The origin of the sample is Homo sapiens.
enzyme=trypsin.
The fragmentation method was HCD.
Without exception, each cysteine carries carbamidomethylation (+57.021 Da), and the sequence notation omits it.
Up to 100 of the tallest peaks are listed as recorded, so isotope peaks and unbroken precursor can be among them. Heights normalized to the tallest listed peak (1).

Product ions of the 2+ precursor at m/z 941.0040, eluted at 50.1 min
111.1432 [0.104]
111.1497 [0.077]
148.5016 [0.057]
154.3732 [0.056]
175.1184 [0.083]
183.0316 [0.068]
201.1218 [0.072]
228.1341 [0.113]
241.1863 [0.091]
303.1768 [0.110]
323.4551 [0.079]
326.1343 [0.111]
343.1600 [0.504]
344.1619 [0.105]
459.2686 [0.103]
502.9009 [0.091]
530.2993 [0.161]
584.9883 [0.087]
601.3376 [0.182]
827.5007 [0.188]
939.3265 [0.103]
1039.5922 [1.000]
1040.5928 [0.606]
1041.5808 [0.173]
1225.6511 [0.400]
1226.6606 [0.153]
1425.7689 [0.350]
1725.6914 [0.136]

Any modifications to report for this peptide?
The answer is no.

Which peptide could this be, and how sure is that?
#1 LNDISLGEPDLLAAGVQR (confidence 0.99)

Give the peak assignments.
y1 (175.1184), int IS (201.1218), b2 (228.1341), y2 (303.1768), b3-NH3 (326.1343), b3 (343.1600), b3 iso1 (344.1619), y4 (459.2686), y5 (530.2993), y6 (601.3376), y8 (827.5007), y10 (1039.5922), y10 iso1 (1040.5928), y12 (1225.6511), y12 iso1 (1226.6606), y14 (1425.7689)

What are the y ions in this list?
y1, y2, y4, y5, y6, y8, y10, y12 and y14.

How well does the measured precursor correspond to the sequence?
The error is -3.7 ppm relative to the theoretical m/z of 941.0074.

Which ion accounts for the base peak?
Ion y10 is the peak at m/z 1039.5922: the last 10 residues (PDLLAAGVQR), charge 1+.

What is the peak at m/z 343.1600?
It is b3 at m/z 343.1600: the first 3 residues (LND), charge 1+.